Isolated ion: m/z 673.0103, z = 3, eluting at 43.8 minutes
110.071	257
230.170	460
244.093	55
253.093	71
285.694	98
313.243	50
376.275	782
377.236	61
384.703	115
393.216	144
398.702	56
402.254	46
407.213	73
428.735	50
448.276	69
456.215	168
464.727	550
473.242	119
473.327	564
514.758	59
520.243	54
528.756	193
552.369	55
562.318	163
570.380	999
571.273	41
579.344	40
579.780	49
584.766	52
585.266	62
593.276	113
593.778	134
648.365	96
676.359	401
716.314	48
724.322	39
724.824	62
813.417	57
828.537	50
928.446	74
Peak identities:
- 376.275: y1
- 473.327: y2
- 570.380: y3
- 285.694: y3²⁺
- 377.236: b1
- 448.276: b2
- 562.318: b3
- 676.359: b4
- 813.417: b5
- 407.213: b5²⁺
- 928.446: b6
- 464.727: b6²⁺
- 528.756: b7²⁺
- 593.276: b8²⁺
- 724.322: b10²⁺
- 552.369: y3-H2O
- 398.702: b5-NH3²⁺
- 456.215: b6-NH3²⁺
- 520.243: b7-NH3²⁺
- 584.766: b8-NH3²⁺
- 648.365: a4
- 244.093: int. DQ
- 253.093: int. HD
- 110.071: immonium H
- 230.170: whole tag
- 585.266: b8-NH3²⁺ iso1
- 593.778: b8²⁺ iso1
- 724.824: b10²⁺ iso1
Peptide: [+229.1629]-FANNHDQEFDPPK[+229.1629]
Posterior probability: 99%
PTMs: a TMT 6/10/11-plex tag on the N-terminus and a TMT 6/10/11-plex tag on K13 | Chemical formula: C85[13C]8H135N21[15N]2O27 | Backbone bonds with an ion: 11 of 12 | Neutral mass: 2016.009 Da | Specificity: one end was not made by the enzyme | Stretches of unproven order: F9-D10

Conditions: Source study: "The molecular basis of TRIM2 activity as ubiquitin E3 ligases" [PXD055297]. The study's record names Homo sapiens and Mus musculus. Recorded for this sample: method: TMT isobaric labelling, high pH reversed-phase fractionation, nanoLC-MS/MS DDA; fraction: fraction 10. enzyme=trypsin. Fragmentation mode: HCD.